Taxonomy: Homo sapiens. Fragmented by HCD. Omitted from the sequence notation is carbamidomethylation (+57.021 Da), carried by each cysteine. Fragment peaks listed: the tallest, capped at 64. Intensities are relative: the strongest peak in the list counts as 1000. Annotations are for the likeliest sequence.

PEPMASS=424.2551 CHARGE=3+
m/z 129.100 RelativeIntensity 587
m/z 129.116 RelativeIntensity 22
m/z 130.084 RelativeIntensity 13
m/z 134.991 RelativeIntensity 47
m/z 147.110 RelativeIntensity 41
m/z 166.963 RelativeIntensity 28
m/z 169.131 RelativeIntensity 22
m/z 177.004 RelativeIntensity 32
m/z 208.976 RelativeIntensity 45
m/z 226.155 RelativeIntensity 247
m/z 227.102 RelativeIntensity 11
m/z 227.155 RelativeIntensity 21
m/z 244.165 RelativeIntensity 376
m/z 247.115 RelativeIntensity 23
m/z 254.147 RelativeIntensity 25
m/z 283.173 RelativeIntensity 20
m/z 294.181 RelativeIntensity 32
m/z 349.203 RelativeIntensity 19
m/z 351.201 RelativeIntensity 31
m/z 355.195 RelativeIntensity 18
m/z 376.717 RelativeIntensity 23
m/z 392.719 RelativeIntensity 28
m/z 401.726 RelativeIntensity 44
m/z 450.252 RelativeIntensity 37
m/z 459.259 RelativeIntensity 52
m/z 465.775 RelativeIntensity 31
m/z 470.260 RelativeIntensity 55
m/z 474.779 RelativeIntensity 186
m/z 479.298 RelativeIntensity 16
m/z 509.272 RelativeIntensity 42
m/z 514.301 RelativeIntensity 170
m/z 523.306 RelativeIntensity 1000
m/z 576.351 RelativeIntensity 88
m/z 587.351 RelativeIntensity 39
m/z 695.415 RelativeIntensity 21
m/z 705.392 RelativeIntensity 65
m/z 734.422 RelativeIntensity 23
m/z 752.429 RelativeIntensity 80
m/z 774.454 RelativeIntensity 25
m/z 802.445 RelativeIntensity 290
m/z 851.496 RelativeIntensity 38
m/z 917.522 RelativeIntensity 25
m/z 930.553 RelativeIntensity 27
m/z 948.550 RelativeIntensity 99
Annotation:
147.110: y1
244.165: y2
470.260: y4
695.415: y6
752.429: y7
376.717: y7²⁺
851.496: y8
948.550: y9
474.779: y9²⁺
523.306: y10²⁺
349.203: y10³⁺
587.351: y11²⁺
226.155: b2
576.351: b6
514.301: b10²⁺
130.084: y1-NH3
355.195: y3-H2O
734.422: y7-H2O
465.775: y9-H2O²⁺
227.102: internal PE
294.181: internal PPV
351.201: internal PPVG
479.298: internal PVGPK
Candidate: PKPPVGPKPEPK
Estimated confidence: near certain, 99%
PTMs: none
Chemical formula: C60H99N15O15
Precursor error: -0.8 ppm
Explained intensity: 64%
Protein: Signal-transducing adaptor protein 2 (STAP2, Q9UGK3)
Protein's organism: Homo sapiens
Residues whose order the peaks leave open: P7-K8, P9-E10